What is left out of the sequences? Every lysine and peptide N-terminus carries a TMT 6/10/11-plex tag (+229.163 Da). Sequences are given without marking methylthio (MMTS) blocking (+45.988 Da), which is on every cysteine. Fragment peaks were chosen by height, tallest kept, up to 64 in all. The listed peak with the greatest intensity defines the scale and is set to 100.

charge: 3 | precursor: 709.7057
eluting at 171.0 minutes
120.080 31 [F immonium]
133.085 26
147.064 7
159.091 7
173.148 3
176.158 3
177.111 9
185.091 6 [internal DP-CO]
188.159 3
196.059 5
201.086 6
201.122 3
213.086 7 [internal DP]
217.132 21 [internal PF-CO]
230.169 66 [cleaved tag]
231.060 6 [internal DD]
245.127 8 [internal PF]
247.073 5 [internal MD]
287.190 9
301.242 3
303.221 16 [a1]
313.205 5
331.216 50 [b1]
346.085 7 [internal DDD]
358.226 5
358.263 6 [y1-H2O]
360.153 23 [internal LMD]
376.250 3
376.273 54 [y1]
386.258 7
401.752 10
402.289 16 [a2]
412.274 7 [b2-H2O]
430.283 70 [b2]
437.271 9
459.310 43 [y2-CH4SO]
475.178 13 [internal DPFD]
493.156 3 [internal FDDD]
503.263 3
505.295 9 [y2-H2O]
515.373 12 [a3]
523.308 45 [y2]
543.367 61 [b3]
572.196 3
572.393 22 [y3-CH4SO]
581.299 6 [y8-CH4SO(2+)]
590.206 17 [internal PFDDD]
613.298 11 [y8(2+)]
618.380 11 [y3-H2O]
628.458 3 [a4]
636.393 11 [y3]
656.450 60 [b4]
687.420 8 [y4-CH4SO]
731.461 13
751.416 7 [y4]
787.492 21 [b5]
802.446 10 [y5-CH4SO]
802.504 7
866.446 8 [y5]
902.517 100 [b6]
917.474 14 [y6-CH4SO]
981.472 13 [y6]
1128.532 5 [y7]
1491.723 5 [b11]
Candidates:
1. TVILMDPFDDDLM[Oxidation]K: 99%
Mods: oxidation on M13
Elemental formula: C89[13C]8H157N17[15N]2O29S2
Error: -4.3 ppm
Backbone bonds with an ion: 13 of 13
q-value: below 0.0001
Neutral mass: 2126.095 Da
Stretches of unproven order: none

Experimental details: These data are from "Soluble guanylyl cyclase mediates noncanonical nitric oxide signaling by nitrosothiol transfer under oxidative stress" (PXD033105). Species listed for the study: Mus musculus and Rattus norvegicus. Proteolytic enzyme: trypsin. The spectra were recorded on Q Exactive HF.